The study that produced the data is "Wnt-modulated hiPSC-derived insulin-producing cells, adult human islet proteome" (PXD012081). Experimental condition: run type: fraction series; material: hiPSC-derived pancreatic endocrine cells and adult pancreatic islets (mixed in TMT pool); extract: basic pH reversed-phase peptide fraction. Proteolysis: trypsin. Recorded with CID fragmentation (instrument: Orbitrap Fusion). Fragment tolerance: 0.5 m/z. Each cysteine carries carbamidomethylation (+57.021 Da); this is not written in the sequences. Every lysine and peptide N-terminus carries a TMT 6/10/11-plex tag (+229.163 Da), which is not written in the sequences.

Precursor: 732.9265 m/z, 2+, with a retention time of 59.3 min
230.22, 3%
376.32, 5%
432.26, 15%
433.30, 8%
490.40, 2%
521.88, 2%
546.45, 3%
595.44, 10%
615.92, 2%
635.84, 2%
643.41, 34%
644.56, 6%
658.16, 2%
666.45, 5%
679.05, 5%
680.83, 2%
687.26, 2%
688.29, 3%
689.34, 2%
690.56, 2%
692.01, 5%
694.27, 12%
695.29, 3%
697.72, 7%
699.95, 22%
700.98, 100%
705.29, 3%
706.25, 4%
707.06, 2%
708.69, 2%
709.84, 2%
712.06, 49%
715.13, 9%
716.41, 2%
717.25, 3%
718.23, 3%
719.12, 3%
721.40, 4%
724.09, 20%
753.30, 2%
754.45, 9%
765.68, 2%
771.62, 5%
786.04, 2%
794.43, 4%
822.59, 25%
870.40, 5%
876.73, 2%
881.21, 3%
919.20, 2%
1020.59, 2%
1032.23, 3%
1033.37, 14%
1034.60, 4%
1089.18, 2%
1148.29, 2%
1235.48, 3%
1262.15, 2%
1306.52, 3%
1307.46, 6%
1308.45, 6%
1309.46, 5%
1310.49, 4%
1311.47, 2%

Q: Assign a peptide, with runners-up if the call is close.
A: SDYVQPLGK [0.99]

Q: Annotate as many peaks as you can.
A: y1 = 376.32; b2 = 432.26; y3 = 546.45; b3 = 595.44; y4 = 643.41; y4 isotope = 644.56; a4 = 666.45; b4 = 694.27; b4 isotope = 695.29; p-H2O^2 = 724.09; y5-NH3 = 754.45; y5 = 771.62; a5 = 794.43; b5 = 822.59; y7 = 1033.37